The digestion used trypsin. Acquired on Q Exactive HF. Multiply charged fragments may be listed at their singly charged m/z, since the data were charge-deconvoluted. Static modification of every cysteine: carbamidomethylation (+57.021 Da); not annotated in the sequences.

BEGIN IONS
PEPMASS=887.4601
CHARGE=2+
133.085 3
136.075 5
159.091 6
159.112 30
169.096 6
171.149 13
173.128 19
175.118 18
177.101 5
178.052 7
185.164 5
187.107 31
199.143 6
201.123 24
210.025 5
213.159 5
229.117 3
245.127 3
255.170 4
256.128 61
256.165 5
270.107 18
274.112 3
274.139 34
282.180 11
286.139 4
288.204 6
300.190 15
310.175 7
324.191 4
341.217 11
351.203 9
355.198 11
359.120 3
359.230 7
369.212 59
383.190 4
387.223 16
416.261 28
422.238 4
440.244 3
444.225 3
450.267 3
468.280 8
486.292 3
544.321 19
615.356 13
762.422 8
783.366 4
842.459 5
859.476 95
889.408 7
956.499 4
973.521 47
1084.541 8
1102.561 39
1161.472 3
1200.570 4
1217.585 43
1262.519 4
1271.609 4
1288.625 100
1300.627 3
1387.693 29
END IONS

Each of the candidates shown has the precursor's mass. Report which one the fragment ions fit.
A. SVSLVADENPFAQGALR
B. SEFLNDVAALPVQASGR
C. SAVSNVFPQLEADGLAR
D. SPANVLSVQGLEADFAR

A fits best. Ion matches (b and y): 16 for A, 1 for B, 2 for C and 2 for D.

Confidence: confident
Annotated peaks: a_2+ = 159.112, b_2-H2O+ = 169.096, internal SL-CO = 173.128, y_1+ = 175.118, internal LV-CO = 185.164, b_2+ = 187.107, internal SL = 201.123, internal LV = 213.159, internal PF = 245.127, b_3-H2O+ = 256.128, b_3+ = 274.139, internal VSL-H2O = 282.180, internal VAD = 286.139, y_2+ = 288.204, internal VSL = 300.190, internal DEN = 359.120, a_4+ = 359.230, b_4-H2O+ = 369.212, b_4+ = 387.223, y_4+ = 416.261, internal PFAQ = 444.225, b_5-H2O+ = 468.280, b_5+ = 486.292, y_5+ = 544.321, y_6+ = 615.356, y_7+ = 762.422, y_8+ = 859.476, y_9-NH3+ = 956.499, y_9+ = 973.521, y_10+ = 1102.561, y_11-NH3+ = 1200.570, y_11+ = 1217.585, y_12-NH3+ = 1271.609, y_12+ = 1288.625, y_13+ = 1387.693